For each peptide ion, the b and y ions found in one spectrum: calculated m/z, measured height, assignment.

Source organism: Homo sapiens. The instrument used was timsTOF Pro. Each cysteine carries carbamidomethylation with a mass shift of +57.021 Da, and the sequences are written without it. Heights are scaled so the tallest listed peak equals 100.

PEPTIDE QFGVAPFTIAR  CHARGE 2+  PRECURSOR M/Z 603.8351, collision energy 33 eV
mz:276.134 ab:13 <b2> | mz:333.156 ab:17 <b3> | mz:359.240 ab:17 <y3> | mz:432.224 ab:14 <b4> | mz:460.288 ab:11 <y4> | mz:503.261 ab:6 <b5>
mz:607.356 ab:15 <y5> | mz:704.409 ab:100 <y6> | mz:775.446 ab:65 <y7> | mz:848.430 ab:5 <b8> | mz:874.515 ab:23 <y8> | mz:931.536 ab:70 <y9>
mz:1078.604 ab:21 <y10>

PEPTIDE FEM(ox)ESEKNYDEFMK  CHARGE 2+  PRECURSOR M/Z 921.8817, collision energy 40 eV
mz:425.222 ab:67 <y3> | mz:553.196 ab:88 <b4> | mz:669.291 ab:58 <y5> | mz:832.355 ab:71 <y6> | mz:1074.492 ab:92 <y8> | mz:1203.535 ab:51 <y9>
mz:1289.499 ab:89 <b10> | mz:1290.567 ab:87 <y10> | mz:1419.610 ab:57 <y11> | mz:1565.610 ab:61 <b12> | mz:1696.651 ab:100 <b13>

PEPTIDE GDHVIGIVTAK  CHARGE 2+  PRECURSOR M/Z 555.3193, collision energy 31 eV
mz:310.115 ab:54 <b3> | mz:409.183 ab:68 <b4> | mz:418.266 ab:68 <y4> | mz:522.267 ab:97 <b5> | mz:579.289 ab:45 <b6> | mz:588.372 ab:46 <y6>
mz:692.373 ab:100 <b7> | mz:701.456 ab:36 <y7> | mz:791.441 ab:50 <b8> | mz:800.524 ab:79 <y8> | mz:892.489 ab:66 <b9> | mz:937.583 ab:49 <y9>
mz:963.526 ab:19 <b10>